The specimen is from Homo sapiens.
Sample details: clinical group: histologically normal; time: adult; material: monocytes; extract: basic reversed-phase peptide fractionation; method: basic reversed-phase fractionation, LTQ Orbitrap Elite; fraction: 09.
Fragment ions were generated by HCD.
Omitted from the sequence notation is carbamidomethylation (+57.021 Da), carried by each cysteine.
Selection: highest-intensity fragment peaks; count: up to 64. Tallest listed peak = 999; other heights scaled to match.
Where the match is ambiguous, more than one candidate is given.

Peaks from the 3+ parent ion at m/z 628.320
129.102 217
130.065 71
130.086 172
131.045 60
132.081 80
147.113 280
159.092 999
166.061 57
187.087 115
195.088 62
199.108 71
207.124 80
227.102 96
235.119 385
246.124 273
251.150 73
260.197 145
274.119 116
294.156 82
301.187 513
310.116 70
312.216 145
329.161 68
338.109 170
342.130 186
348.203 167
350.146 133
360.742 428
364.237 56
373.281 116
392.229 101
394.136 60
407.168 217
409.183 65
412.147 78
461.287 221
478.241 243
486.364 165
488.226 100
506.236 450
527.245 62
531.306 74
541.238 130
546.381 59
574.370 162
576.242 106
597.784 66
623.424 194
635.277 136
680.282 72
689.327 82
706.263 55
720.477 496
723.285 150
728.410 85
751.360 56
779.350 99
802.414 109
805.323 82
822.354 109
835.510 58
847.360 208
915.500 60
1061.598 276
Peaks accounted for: y1 +K at 147.113, y2 +L at 260.197, y3 +L at 373.281, y4 +L at 486.364, y5 +H at 623.424, y5++ at 312.216, y6 +P at 720.477, y6++ at 360.742, y7 +D at 835.510, y9 +PE at 1061.598, y9++ at 531.306, b1 +(carb)-S at 131.045, b6 at 723.285, b7 +V at 822.354, y1-H2O at 129.102, y1-NH3 at 130.086, internal-HGV at 294.156, internal-DHG at 310.116, internal-PED at 342.130, internal-PHL at 348.203, internal-PDH at 350.146, internal-HLL at 364.237, internal-PDHG at 407.168, internal-DHGV at 409.183, internal-PHLL at 461.287, internal-PDHGV at 506.236, internal-PHLLL at 574.370, internal-PEDPH at 576.242, internal-PEDPHL at 689.327, imm W at 159.092
Peptide call: (carb)-SWPDHGVPEDPHLLLK
Reliability: secure
Modifications: carbamylation on the N-terminus | Species: Homo sapiens | Observed mass: 1881.938 Da